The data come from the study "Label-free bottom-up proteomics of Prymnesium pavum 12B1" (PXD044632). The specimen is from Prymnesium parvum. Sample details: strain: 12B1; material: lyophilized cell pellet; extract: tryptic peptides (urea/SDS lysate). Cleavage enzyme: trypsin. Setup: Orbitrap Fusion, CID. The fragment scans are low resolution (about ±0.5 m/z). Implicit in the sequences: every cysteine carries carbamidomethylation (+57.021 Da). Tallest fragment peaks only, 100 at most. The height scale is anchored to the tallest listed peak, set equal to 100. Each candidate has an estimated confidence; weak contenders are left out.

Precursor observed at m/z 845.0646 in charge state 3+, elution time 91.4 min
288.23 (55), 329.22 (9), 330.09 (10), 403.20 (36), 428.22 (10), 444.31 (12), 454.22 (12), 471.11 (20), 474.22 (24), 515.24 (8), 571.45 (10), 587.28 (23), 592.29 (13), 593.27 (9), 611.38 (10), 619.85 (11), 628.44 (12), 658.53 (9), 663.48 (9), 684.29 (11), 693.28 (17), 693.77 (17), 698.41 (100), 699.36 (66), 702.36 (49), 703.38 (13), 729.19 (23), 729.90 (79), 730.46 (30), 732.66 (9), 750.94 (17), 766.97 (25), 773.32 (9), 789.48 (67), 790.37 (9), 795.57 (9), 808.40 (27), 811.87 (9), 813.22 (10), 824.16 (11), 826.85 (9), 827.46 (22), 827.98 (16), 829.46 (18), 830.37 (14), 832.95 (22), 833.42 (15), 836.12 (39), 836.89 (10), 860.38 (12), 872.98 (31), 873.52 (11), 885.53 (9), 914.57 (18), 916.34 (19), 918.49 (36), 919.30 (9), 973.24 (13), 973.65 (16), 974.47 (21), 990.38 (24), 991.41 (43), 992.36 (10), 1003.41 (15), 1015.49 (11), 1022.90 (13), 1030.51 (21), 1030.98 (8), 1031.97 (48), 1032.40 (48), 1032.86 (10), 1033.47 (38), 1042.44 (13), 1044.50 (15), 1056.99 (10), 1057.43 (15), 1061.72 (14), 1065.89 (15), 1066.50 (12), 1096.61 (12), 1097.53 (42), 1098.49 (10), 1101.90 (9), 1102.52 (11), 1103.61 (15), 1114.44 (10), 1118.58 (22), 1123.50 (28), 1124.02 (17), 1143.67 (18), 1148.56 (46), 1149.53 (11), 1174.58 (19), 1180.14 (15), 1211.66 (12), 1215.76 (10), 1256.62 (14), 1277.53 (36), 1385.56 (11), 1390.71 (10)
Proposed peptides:
1. GGENIGSADKITLEDDESDLADLR (99%)
Molecular formula: C103H169N29O45; Calculated mass: 2532.1827 Da; Intensity explained: 39%; Cleavages seen: 14 of 23; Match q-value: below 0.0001; Protein match: CDAN1-interacting nuclease 1 (AB1Y20_017869, A0AB34JMX4); Species: Prymnesium parvum; Order not fixed by the main ion series: G1-I5, S7-I11, D19-L20
Peak labels:
288.23	y2
403.20	y3
474.22	y4
702.36	y6
789.48	y7
918.49	y8
1033.47	y9
1148.56	y10
1277.53	y11
1390.71	y12
1003.41	y18^2
1032.40	y19^2
471.11	b5
1042.44	b11
1256.62	b13
693.28	b14^2
750.94	b15^2
808.40	b16^2
872.98	b17^2
1030.51	b20^2
1065.89	b21^2
1123.50	b22^2
1180.14	b23^2
1015.49	y9-H2O
454.22	b5-NH3
330.09	a4
773.32	a9
587.28	y5 or a7
703.38	y6 isotope
790.37	y7 isotope
919.30	y8 isotope
1149.53	y10 isotope